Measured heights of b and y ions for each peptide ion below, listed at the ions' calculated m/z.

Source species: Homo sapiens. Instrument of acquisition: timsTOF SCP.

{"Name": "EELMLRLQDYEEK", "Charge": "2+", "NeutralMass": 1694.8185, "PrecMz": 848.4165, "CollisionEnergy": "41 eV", "Mz": [372.177, 405.198, 503.217, 568.261, 772.402, 885.486, 1013.545, 1128.572, 1420.678], "rel": [533, 633, 517, 692, 1000, 183, 383, 758, 858], "ion": ["b3", "y3", "b4", "y4", "b6", "b7", "b8", "b9", "b11"]}

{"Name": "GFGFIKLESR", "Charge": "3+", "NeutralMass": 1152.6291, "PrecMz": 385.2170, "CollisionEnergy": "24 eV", "Mz": [316.690, 391.194, 446.766, 475.277, 504.278, 632.373, 745.457], "rel": [977, 766, 797, 1000, 812, 500, 664], "ion": ["y5++", "y3", "y7++", "y8++", "y4", "y5", "y6"]}

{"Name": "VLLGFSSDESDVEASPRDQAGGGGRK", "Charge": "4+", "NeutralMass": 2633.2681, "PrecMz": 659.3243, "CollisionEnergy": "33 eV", "Mz": [360.235, 383.265, 417.257, 474.278, 530.334, 531.300, 549.792, 593.308, 602.337, 617.366, 628.826, 693.348, 730.395, 742.882, 800.395, 819.425, 843.911, 908.433, 948.467, 965.946, 1009.462, 1035.499, 1052.978, 1150.526, 1155.023, 1599.783], "rel": [491, 329, 380, 367, 1000, 350, 808, 581, 389, 308, 457, 833, 278, 782, 453, 295, 436, 372, 316, 590, 385, 457, 338, 543, 209, 38], "ion": ["y3", "b4", "y4", "y5", "b5", "y6", "y11++", "y12++", "y7", "b6", "y13++", "y14++", "y8", "y15++", "y16++", "b8", "y17++", "y18++", "b9", "y19++", "y20++", "b10", "y21++", "b11", "y23++", "y16"]}

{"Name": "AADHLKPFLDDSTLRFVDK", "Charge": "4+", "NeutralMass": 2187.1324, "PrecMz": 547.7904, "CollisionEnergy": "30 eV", "Mz": [395.167, 440.737, 483.274, 497.279, 508.251, 508.277, 540.788, 554.793, 598.301, 612.306, 636.346, 654.843, 655.822, 664.378, 733.399, 777.462, 840.939, 840.951, 880.468, 965.541, 1195.595], "rel": [726, 994, 582, 477, 412, 588, 542, 510, 712, 634, 307, 739, 1000, 431, 373, 490, 353, 654, 438, 431, 209], "ion": ["b4", "b8++", "y8++", "b9++", "b5", "y4", "y9++", "b10++", "y10++", "b11++", "b6", "y11++", "b12++", "y5", "b7", "y6", "b15++", "y14++", "b8", "y8", "y10"]}

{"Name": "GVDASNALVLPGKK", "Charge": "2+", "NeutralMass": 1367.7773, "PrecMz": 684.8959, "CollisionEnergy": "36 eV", "Mz": [272.124, 332.229, 343.161, 429.282, 430.193, 542.366, 544.236, 615.273, 641.434, 728.357, 754.519, 825.556, 939.599, 940.510, 1026.631, 1097.668, 1212.695], "rel": [636, 604, 1000, 643, 714, 656, 545, 506, 487, 662, 766, 994, 409, 227, 727, 455, 357], "ion": ["b3", "y3", "b4", "y4", "b5", "y5", "b6", "b7", "y6", "b8", "y7", "y8", "y9", "b10", "y10", "y11", "y12"]}

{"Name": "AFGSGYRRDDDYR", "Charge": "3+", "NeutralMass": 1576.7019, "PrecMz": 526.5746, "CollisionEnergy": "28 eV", "Mz": [338.182, 453.209, 563.257, 568.236, 620.771, 651.795, 680.305, 683.263, 753.840], "rel": [520, 404, 588, 396, 1000, 384, 404, 464, 184], "ion": ["y2", "y3", "b10++", "y4", "b11++", "y10++", "y11++", "y5", "y12++"]}

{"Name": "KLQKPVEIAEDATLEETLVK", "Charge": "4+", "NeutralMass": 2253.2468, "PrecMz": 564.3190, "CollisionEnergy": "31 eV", "Mz": [242.186, 246.181, 359.265, 370.245, 416.245, 460.313, 468.797, 498.340, 504.316, 568.837, 589.356, 624.322, 626.351, 661.869, 694.461, 712.393, 716.383, 718.398, 823.504, 831.482, 932.530, 936.588, 1007.625], "rel": [422, 133, 875, 289, 555, 352, 441, 312, 457, 582, 469, 602, 508, 309, 277, 398, 297, 1000, 633, 539, 258, 254, 156], "ion": ["b2", "y2", "y3", "b3", "y7++", "y4", "b8++", "b4", "b9++", "b10++", "y5", "y11++", "b11++", "b12++", "b6", "b13++", "y13++", "y6", "b7", "y7", "y8", "b8", "b9"]}

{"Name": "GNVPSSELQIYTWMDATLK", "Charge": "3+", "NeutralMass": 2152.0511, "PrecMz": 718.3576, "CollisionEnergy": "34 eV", "Mz": [271.140, 361.245, 368.193, 432.282, 432.718, 483.242, 547.309, 564.773, 671.299, 678.349, 784.384, 864.428, 912.442, 941.966, 965.476, 1025.526, 1048.522, 1128.539, 1369.682], "rel": [500, 254, 246, 396, 526, 1000, 142, 681, 190, 254, 267, 474, 332, 414, 159, 134, 418, 405, 159], "ion": ["b3", "y3", "b4", "y4", "y7++", "y8++", "y5", "y9++", "b7", "y6", "b8", "y7", "b9", "y16++", "y8", "b10", "y18++", "y9", "y11"]}

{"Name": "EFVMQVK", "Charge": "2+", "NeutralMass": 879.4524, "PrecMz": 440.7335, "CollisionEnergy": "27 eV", "Mz": [246.181, 374.240, 505.280, 604.349, 751.417], "rel": [380, 366, 1000, 639, 298], "ion": ["y2", "y3", "y4", "y5", "y6"]}

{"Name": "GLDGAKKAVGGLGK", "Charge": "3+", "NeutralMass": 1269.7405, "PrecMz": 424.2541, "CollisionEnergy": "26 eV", "Mz": [204.134, 286.140, 374.240, 414.198, 429.282, 431.261, 464.801, 493.311, 530.330, 550.825, 601.367, 670.388, 729.462, 741.425, 840.494, 857.557, 897.515, 928.594, 954.537], "rel": [284, 320, 360, 373, 658, 1000, 520, 622, 413, 498, 564, 324, 284, 596, 533, 324, 462, 289, 262], "ion": ["y2", "b3", "y4", "b5", "y9++", "y5", "y10++", "y11++", "y6", "y12++", "y7", "b7", "y8", "b8", "b9", "y9", "b10", "y10", "b11"]}